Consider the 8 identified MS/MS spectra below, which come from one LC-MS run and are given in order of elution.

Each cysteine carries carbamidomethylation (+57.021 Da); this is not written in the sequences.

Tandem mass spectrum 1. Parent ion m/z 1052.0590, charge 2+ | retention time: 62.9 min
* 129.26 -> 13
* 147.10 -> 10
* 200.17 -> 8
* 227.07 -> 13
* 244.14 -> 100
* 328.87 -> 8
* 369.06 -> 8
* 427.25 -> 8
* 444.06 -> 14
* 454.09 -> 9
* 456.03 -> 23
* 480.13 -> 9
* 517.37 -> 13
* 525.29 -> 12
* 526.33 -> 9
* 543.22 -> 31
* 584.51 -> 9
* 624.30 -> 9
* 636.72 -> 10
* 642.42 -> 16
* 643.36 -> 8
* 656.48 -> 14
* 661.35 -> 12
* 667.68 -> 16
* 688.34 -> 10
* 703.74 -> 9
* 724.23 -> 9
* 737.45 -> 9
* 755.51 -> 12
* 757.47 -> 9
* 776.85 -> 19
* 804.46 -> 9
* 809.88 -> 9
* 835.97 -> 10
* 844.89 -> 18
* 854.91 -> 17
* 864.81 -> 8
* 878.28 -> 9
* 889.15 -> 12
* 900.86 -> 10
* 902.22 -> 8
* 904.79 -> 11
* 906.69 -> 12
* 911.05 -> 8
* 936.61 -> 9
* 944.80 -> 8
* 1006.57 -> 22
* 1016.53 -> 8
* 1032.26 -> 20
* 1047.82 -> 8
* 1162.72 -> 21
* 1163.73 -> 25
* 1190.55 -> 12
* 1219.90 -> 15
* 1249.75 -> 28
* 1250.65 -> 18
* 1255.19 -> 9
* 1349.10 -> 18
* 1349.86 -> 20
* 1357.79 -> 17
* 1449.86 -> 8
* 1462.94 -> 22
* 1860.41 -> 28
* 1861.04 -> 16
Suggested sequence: DAGAEVVLVSPEGGRPPLDPK
Probability correct: 0.99
Modified residues: none
Elemental formula: C92H151N25O31
Theoretical neutral mass: 2102.1008 Da
Error: +1.3 ppm
Share of listed intensity explained: 35%
Bond coverage: 8 of 20
Residues whose order the peaks leave open: D1-E5, P11-E12, G13-P20
Peak annotations: 129.26 is y1-H2O, 147.10 is y1, 244.14 is b3 or y2, 444.06 is b5, 525.29 is b6-H2O, 543.22 is b6, 624.30 is b7-H2O, 642.42 is b7, 643.36 is b7 isotope, 737.45 is b8-H2O, 755.51 is b8, 804.46 is y7-H2O, 936.61 is y9, 1047.82 is y10-H2O, 1162.72 is y11, 1249.75 is y12, 1250.65 is y12 isotope

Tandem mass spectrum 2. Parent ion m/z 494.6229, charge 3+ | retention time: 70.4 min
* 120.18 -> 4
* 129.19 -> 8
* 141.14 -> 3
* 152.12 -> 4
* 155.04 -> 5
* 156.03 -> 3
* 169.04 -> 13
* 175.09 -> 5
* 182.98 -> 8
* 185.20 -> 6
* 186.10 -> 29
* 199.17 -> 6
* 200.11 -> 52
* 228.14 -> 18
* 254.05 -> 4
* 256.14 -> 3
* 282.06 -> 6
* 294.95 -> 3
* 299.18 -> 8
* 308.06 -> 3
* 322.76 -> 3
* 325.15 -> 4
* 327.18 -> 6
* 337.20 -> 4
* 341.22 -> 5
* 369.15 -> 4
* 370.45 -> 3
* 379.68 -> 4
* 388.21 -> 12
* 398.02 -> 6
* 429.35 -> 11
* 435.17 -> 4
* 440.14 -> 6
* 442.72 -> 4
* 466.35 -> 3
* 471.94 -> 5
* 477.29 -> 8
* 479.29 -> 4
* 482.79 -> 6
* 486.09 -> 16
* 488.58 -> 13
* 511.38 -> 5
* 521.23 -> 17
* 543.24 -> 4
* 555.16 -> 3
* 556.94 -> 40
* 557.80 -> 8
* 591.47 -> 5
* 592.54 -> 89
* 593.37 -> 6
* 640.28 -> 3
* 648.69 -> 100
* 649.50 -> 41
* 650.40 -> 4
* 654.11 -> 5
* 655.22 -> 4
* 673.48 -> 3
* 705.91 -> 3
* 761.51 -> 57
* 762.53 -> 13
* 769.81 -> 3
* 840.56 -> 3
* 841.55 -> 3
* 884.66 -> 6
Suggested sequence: GQLAAALALLGDRGR
Probability correct: 0.99
Modified residues: none
Elemental formula: C63H112N22O19
Theoretical neutral mass: 1480.8474 Da
Error: -0.4 ppm
Share of listed intensity explained: 48%
Bond coverage: 9 of 14
Residues whose order the peaks leave open: G1-Q2, A8-L9, L10-D12, R13-G14
Peak annotations: 169.04 is b2-NH3, 175.09 is y1, 186.10 is b2, 299.18 is b3, 388.21 is y3, 429.35 is y8++, 486.09 is y9++, 488.58 is prec-H2O+++, 521.23 is y10++, 556.94 is y11++, 592.54 is y12++, 648.69 is y13++, 673.48 is y6

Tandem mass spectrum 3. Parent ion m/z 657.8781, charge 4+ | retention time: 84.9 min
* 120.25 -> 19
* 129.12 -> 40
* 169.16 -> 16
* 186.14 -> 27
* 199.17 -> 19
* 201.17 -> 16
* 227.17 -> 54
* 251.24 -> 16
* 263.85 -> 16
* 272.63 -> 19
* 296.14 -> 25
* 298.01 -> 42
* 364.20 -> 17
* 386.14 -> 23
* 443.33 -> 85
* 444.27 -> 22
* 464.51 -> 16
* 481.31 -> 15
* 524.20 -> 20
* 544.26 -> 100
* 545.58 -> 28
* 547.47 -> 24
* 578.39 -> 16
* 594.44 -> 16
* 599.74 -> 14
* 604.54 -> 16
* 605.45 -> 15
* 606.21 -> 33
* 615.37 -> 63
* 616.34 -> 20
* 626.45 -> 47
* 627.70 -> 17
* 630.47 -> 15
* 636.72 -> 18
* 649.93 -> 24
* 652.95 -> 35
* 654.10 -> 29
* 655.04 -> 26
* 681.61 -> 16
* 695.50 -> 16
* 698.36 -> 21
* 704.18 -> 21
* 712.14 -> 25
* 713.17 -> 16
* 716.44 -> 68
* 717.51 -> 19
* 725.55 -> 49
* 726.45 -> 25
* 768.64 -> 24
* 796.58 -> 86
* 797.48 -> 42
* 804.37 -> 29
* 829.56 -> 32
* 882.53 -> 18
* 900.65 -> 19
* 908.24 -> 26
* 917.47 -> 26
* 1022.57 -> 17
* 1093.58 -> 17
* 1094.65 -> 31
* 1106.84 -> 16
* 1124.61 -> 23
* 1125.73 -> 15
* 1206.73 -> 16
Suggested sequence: HLIDFVAPEALIGKPVVLTATGGGPR
Probability correct: 0.99
Modified residues: none
Elemental formula: C121H198N32O33
Theoretical neutral mass: 2627.4799 Da
Error: +1.3 ppm
Share of listed intensity explained: 53%
Bond coverage: 13 of 25
Residues whose order the peaks leave open: H1-L2, D4-F5, P8-E9, I12-V17, G22-R26
Peak annotations: 120.25 is immonium F, 251.24 is b2, 364.20 is b3, 443.33 is y5, 444.27 is y5 isotope, 544.26 is y6, 547.47 is b10++, 615.37 is y7, 616.34 is y7 isotope, 626.45 is b5, 712.14 is y15++, 716.44 is y8, 717.51 is y8 isotope, 725.55 is b6, 726.45 is b6 isotope, 768.64 is y16++, 796.58 is b7, 797.48 is b7 isotope, 804.37 is y17++, 829.56 is y9, 900.65 is b17++, 908.24 is y19-H2O++, 917.47 is y19++, 1022.57 is b9, 1093.58 is b10 or b21++, 1206.73 is b11

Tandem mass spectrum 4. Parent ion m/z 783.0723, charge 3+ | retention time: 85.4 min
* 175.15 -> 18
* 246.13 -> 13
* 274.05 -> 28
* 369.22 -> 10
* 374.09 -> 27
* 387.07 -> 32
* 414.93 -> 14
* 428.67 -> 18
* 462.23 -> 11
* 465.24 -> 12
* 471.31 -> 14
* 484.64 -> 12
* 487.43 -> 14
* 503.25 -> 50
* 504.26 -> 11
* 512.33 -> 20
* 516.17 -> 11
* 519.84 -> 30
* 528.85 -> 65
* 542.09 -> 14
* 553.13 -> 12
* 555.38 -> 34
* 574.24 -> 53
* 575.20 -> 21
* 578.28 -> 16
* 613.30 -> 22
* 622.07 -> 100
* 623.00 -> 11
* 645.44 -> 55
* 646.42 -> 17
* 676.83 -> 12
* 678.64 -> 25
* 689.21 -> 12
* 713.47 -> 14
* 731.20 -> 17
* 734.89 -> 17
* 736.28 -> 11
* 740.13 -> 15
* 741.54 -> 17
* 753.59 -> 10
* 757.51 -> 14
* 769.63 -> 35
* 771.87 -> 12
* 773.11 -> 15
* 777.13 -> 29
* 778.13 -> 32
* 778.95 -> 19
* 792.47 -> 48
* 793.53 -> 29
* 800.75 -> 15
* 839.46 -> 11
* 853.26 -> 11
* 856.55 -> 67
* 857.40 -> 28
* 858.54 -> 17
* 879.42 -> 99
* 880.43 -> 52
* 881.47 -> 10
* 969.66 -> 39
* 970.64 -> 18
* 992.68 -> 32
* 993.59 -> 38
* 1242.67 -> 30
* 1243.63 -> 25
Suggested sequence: RGAQVTGADISADLLSFAAEQAR
Probability correct: 0.99
Modified residues: none
Elemental formula: C99H163N31O35
Theoretical neutral mass: 2346.1928 Da
Error: +1.0 ppm
Share of listed intensity explained: 68%
Bond coverage: 15 of 22
Residues whose order the peaks leave open: R1-V5, T6-A8, A12-D13
Peak annotations: 175.15 is y1, 246.13 is y2, 374.09 is y3, 503.25 is y4, 504.26 is y4 isotope, 512.33 is b5, 519.84 is b11-H2O++, 528.85 is b11++, 555.38 is b12-H2O++, 574.24 is y5, 575.20 is y5 isotope, 622.07 is b13++, 645.44 is y6, 678.64 is b14++, 713.47 is a8, 734.89 is b15++, 741.54 is b8, 769.63 is b16-H2O++, 777.13 is prec-H2O+++, 792.47 is y7, 793.53 is y7 isotope, 839.46 is y16++ or b9-NH3, 856.55 is b9, 857.40 is b9 isotope, 879.42 is y8, 880.43 is y8 isotope, 969.66 is b10, 970.64 is b10 isotope, 992.68 is y9, 1242.67 is b13, 1243.63 is b13 isotope

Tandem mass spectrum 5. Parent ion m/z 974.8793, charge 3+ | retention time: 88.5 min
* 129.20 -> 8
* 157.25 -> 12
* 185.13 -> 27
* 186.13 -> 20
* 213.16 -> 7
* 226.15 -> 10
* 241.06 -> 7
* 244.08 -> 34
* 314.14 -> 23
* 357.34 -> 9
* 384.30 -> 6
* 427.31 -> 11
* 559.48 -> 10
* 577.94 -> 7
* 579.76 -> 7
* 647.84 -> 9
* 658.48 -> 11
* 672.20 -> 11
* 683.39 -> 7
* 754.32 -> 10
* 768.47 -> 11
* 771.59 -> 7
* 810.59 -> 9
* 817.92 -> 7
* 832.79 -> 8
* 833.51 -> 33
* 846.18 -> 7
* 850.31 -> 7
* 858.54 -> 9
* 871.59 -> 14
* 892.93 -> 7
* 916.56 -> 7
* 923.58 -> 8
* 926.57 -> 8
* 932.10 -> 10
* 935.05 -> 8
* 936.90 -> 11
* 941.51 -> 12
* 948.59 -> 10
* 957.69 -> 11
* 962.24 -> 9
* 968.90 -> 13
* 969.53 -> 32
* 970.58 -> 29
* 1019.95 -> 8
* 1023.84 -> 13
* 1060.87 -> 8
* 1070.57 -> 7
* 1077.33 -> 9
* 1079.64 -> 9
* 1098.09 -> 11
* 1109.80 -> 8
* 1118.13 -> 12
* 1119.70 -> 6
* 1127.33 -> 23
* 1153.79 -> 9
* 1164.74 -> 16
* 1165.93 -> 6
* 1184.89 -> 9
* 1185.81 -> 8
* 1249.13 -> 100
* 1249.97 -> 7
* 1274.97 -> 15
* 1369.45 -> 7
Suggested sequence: ALELPAGIKAEDIQASMDKGILTVTLPK
Probability correct: 0.90
Modified residues: none
Elemental formula: C130H224N32O41S
Theoretical neutral mass: 2921.6147 Da
Error: +0.5 ppm
Share of listed intensity explained: 47%
Bond coverage: 12 of 27
Residues whose order the peaks leave open: A1-L2, P5-A6, G7-I8, K9-M17, D18-K19, T23-T25, P27-K28
Peak annotations: 129.20 is y1-H2O, 157.25 is a2, 185.13 is b2, 226.15 is y2-H2O, 244.08 is y2, 314.14 is b3, 357.34 is y3, 427.31 is b4, 658.48 is y6, 771.59 is y7, 832.79 is y24+++, 923.58 is y9-H2O, 941.51 is y9, 968.90 is prec-H2O+++, 1019.95 is b20++, 1070.57 is y20-H2O++, 1079.64 is y20++, 1127.33 is y21-H2O++, 1164.74 is y22++, 1184.89 is y11, 1185.81 is y11 isotope, 1249.13 is y24++, 1274.97 is b25-H2O++

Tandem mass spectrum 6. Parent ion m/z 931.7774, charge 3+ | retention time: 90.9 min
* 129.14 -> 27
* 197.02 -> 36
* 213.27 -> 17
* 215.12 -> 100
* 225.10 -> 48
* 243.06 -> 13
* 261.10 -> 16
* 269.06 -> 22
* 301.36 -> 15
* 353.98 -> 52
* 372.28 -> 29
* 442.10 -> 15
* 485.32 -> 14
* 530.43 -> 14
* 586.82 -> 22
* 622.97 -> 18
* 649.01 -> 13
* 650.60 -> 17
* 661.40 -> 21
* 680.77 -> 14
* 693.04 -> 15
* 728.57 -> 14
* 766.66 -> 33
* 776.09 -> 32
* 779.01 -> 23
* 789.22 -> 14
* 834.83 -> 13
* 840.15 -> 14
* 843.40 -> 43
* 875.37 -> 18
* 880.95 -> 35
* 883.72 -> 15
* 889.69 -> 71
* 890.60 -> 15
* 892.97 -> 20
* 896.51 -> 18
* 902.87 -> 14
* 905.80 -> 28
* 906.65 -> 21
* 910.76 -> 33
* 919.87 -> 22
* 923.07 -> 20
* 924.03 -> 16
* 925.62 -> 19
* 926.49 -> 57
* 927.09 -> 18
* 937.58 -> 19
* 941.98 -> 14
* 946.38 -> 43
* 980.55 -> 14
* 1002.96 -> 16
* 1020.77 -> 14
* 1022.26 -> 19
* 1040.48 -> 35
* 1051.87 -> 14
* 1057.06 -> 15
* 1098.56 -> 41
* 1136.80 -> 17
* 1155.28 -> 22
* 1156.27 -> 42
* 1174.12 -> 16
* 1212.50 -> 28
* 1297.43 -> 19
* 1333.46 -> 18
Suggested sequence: EIELDDGMIEVDDAIDANGKQFDLK
Probability correct: 0.90
Modified residues: none
Elemental formula: C119H189N29O46S
Theoretical neutral mass: 2792.3062 Da
Error: +1.5 ppm
Share of listed intensity explained: 32%
Bond coverage: 11 of 24
Residues whose order the peaks leave open: E1-I2, G7-M8, E10-D12, D13-D16, N18-K20, F22-K25
Peak annotations: 129.14 is y1-H2O, 215.12 is a2, 225.10 is b2-H2O, 243.06 is b2, 372.28 is b3, 485.32 is b4, 650.60 is y5, 680.77 is b12++, 875.37 is a8, 889.69 is y16++, 923.07 is b17++, 946.38 is y17++, 1020.77 is y9, 1040.48 is y19++, 1136.80 is b21++, 1155.28 is y21++

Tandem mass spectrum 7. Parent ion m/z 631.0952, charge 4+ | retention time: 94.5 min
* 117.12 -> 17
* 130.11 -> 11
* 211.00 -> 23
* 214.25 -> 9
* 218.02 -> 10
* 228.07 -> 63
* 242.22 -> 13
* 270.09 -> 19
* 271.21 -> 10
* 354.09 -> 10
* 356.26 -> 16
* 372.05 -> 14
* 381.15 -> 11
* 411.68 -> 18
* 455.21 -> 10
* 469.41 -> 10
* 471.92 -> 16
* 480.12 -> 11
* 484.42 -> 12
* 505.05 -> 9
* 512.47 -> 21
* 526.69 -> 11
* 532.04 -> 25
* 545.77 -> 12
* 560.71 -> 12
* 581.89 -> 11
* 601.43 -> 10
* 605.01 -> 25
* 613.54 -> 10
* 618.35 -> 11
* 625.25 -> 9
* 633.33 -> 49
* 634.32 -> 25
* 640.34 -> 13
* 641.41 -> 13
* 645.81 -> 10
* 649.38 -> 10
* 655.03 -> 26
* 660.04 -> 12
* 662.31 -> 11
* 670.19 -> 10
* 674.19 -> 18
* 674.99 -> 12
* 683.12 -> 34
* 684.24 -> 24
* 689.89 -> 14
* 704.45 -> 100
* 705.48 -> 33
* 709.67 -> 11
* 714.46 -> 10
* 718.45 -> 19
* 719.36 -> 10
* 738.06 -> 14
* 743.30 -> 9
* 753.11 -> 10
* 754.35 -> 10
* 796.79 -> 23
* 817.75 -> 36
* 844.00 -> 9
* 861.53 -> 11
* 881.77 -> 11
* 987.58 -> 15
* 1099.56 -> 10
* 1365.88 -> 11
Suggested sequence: VQPGDTILFHAAAGGVGLIATQWAK
Probability correct: 0.99
Modified residues: none
Elemental formula: C116H181N31O32
Theoretical neutral mass: 2520.3489 Da
Error: +1.1 ppm
Share of listed intensity explained: 39%
Bond coverage: 10 of 24
Residues whose order the peaks leave open: V1-Q2, G4-G14, T21-W23, A24-K25
Peak annotations: 130.11 is y1-NH3, 218.02 is y2, 228.07 is b2, 480.12 is b5-NH3, 633.33 is y5, 634.32 is y5 isotope, 689.89 is b14++, 704.45 is y6, 705.48 is y6 isotope, 718.45 is b15++, 796.79 is b17++, 817.75 is y7, 844.00 is b18-H2O++, 987.58 is y9, 1099.56 is y22++

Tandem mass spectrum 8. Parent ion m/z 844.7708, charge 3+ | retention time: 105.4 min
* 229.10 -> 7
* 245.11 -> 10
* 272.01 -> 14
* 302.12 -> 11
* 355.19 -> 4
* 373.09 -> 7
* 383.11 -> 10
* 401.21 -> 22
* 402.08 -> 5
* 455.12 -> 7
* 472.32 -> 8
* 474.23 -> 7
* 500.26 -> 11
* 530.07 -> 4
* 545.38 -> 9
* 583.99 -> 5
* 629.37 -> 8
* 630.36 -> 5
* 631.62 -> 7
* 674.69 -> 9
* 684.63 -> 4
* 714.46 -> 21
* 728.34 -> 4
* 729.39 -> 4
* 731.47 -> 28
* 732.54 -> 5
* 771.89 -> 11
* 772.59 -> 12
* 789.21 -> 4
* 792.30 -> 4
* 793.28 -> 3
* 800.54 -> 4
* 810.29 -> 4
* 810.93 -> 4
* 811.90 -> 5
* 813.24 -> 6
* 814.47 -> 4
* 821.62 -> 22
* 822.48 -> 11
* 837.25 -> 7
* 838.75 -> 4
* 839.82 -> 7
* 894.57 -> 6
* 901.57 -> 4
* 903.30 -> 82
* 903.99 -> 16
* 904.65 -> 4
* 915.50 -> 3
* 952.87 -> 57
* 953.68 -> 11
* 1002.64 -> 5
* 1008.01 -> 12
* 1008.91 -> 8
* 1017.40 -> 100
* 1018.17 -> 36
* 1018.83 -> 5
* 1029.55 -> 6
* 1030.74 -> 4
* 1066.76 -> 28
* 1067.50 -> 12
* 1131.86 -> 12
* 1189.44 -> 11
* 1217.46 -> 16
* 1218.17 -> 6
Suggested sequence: VGDEVEVYVDRIENALGEAVISR
Probability correct: 0.99
Modified residues: none
Elemental formula: C109H178N30O39
Theoretical neutral mass: 2531.2867 Da
Error: +1.5 ppm
Share of listed intensity explained: 61%
Bond coverage: 13 of 22
Residues whose order the peaks leave open: G2-E4, R11-E13, A15-L16, G17-E18, V20-R23
Peak annotations: 245.11 is y2-NH3, 383.11 is b4-H2O, 401.21 is b4, 402.08 is b4 isotope, 472.32 is a5, 474.23 is y4, 500.26 is b5, 545.38 is y5, 629.37 is b6, 714.46 is y13++, 728.34 is b7, 731.47 is y7, 732.54 is y7 isotope, 771.89 is y14++, 821.62 is y15++, 901.57 is b16++, 903.30 is y16++, 915.50 is y9, 952.87 is y17++, 1017.40 is y18++, 1029.55 is y10, 1030.74 is y10 isotope, 1066.76 is y19++, 1217.46 is y22++

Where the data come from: The sample under study is from Methylorubrum extorquens PA1. Recorded for this sample: strain: PA1; material: bacterial cells; setting: in planta (Arabidopsis thaliana phyllosphere). Digestion: trypsin. Spectra were acquired by HCD fragmentation; the instrument was Orbitrap Fusion. Fragments were measured at unit resolution, so match them within 0.5 m/z.